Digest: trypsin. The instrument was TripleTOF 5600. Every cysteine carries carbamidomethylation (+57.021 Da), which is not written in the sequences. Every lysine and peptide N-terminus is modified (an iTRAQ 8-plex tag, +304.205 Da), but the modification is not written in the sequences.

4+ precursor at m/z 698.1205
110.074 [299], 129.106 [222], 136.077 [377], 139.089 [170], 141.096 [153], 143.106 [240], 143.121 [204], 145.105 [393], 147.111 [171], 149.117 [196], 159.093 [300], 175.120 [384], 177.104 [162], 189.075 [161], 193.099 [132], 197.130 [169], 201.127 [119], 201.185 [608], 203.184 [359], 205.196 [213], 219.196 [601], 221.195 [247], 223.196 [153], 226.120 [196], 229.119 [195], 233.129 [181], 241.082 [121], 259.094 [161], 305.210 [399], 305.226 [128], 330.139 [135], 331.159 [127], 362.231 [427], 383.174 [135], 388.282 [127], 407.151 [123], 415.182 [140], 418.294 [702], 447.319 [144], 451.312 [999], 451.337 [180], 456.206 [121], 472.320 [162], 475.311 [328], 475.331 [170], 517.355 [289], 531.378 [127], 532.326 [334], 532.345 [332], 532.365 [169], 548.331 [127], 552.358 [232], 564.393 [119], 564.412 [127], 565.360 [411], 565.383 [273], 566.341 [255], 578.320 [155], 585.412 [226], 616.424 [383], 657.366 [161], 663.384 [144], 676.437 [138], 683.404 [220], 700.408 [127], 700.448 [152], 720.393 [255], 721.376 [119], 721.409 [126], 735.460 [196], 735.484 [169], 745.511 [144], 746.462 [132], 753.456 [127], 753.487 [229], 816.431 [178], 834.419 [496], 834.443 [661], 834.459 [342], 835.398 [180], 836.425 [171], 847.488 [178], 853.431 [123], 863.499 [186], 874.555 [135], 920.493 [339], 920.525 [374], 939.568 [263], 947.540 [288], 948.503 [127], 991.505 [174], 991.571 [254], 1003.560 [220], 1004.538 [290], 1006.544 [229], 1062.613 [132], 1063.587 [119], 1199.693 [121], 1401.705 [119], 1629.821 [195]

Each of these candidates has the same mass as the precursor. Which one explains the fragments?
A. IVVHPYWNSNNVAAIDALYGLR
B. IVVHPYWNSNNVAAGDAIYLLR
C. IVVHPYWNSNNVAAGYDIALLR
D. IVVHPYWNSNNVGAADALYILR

Best fit: C
Matched b and y fragment ions: 10 for A, 11 for B, 14 for C and 9 for D.

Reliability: 90%
Annotation:
418.294  b1+
175.120  y1+
616.424  b3+
136.077  Y immonium
920.525  y8+
159.093  W immonium
110.074  H immonium
517.355  b2+
991.571  y9+
753.487  b4+
585.412  y5+
683.404  y6-NH3+
863.499  y7+
735.484  b4-H2O+
472.320  y4+
657.366  b8++
700.448  y6+
1062.613  y10+
1199.693  b7+